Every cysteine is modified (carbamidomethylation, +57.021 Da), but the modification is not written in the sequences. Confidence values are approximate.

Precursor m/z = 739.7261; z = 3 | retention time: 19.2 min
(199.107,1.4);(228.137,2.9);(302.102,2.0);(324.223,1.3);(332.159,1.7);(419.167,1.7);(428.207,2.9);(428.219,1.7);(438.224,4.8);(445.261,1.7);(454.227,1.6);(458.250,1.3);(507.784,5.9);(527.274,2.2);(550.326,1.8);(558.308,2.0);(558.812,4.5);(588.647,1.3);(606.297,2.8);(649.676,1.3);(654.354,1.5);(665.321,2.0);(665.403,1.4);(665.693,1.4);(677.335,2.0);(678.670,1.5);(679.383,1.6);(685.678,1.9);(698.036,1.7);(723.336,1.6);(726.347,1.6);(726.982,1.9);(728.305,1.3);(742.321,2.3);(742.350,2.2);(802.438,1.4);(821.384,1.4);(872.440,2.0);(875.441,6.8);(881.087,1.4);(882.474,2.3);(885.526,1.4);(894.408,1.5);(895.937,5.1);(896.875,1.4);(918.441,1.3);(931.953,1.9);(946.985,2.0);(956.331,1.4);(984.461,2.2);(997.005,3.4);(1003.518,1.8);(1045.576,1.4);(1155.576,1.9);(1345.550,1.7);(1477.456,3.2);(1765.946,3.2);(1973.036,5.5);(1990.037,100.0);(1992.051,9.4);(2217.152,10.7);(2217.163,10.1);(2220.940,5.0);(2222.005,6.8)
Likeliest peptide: AGVPEPILIHDVTPTAGTICR
Reliability: 0.90
Mods: only the fixed ones | Elemental formula: C97H161N27O30S | Theoretical neutral mass: 2216.1623 Da | Precursor error: -2.6 ppm | Explained intensity: 53% | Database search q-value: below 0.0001 | Protein match: inorganic diphosphatase (Amuc_1225, B2URG5) | Location: 61-81 | Protein's organism: Akkermansia muciniphila | Precursor neutral mass: 2216.156 Da | Residues the ladder does not order: A1-V3, P6-T13, P14-T15, G17-R21
Labelled peaks: internal TP (199.107), b_3 (228.137), y_8++ (438.224), b_5 (454.227), y_5 (606.297), y_6 (677.335), y_8 (875.441), y_16++ (882.474), y_17++ (946.985), y_18-NH3 (1973.036), y_18 (1990.037), precursor (2217.163)

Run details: The sample was obtained from Akkermansia muciniphila ATCC BAA-835. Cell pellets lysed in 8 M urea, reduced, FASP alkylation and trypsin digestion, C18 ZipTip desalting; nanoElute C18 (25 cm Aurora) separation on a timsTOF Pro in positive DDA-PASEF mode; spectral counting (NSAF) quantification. Sample conditions: strain: ATCC BAA-835; treatment: monoculture; medium: BHI base medium; material: cell pellet; time: 24 h. Digestion was done with trypsin. For these measurements the instrument was timsTOF Pro.